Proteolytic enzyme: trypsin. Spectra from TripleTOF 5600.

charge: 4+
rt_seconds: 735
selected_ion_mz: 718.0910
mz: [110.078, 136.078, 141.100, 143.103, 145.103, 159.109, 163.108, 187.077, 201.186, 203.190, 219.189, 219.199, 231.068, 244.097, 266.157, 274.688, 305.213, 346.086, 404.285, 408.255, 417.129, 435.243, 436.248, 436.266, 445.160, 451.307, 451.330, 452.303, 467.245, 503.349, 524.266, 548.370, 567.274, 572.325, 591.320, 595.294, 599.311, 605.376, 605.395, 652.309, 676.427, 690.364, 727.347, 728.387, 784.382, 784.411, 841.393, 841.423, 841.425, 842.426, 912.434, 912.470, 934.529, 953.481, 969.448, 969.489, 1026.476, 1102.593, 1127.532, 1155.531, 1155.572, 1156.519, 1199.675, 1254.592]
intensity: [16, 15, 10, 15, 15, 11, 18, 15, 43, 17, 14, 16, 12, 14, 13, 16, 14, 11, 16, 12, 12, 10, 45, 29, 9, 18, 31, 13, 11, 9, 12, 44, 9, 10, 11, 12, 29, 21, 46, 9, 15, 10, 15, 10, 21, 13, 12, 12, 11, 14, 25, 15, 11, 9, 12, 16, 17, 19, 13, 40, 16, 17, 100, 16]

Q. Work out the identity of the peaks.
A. 548.370 (y2); 274.688 (y2++); 605.395 (y3); 676.427 (y4); 934.529 (y8); 1199.675 (y11); 436.248 (b1); 599.311 (b2); 784.411 (b4); 841.423 (b5); 912.470 (b6); 969.489 (b7); 1155.531 (b9); 1254.592 (b10); 1127.532 (y23-NH3++); 408.255 (a1); 346.086 (internal-DDD); 417.129 (internal-DDDA); 445.160 (internal-VDDD); 136.078 (Y immonium); 305.213 (tag ion)

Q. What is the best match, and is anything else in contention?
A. [iTRAQ8plex]-MYQGGAGGEVDDDAPPAGGSGAGPK[iTRAQ8plex]
Probability correct: 99%

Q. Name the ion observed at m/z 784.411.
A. At m/z 784.411 the ion is b4, which denotes the first 4 residues (MYQG), charge 1+.

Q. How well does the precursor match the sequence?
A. Referenced to the computed m/z of 718.1025, the error is -16.0 ppm.

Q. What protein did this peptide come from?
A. Heat shock cognate 70 kDa protein (Ahy_A04g017187, A0A445DA98), residues 575 to 599.

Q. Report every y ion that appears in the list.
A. y2, y3, y4, y8 and y11.